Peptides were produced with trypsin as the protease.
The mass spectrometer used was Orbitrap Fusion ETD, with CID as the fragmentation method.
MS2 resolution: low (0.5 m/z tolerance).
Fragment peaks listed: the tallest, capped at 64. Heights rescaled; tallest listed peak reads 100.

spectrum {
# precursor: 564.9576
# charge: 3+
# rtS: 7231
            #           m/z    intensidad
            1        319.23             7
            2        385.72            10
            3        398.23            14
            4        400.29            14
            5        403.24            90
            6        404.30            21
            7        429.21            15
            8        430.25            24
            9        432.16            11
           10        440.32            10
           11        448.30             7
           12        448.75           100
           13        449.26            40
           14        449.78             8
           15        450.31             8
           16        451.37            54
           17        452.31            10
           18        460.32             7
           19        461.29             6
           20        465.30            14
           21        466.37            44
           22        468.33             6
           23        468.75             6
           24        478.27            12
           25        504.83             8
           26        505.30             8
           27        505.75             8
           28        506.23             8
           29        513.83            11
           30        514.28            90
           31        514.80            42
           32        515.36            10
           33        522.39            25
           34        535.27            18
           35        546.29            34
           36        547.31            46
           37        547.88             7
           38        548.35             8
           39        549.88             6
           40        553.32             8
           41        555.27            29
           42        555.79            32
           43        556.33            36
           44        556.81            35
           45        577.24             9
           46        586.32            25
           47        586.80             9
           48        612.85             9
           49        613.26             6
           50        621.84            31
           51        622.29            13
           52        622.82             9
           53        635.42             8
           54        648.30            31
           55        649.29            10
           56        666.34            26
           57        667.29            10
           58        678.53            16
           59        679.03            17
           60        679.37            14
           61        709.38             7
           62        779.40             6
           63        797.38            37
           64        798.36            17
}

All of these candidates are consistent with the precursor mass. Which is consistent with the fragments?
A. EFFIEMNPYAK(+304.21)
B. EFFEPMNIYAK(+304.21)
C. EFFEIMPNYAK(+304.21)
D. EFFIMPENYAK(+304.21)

Option C: EFFEIMPNYAK(+304.21). Tally of matched b and y ions: 8 for A, 6 for B, 10 for C and 5 for D.

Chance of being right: 0.99
Interpreted peaks: {"448.75": "y5++", "514.28": "y6++", "451.37": "y1+", "797.38": "b6+", "621.84": "b10++", "666.34": "b5+", "522.39": "y2+", "586.32": "b9++", "535.27": "b4-H2O+", "798.36": "b6+ M+1", "667.29": "b5+ M+1", "452.31": "y1+ M+1", "504.83": "b8++", "553.32": "b4+", "635.42": "y8++", "779.40": "b6-H2O+"}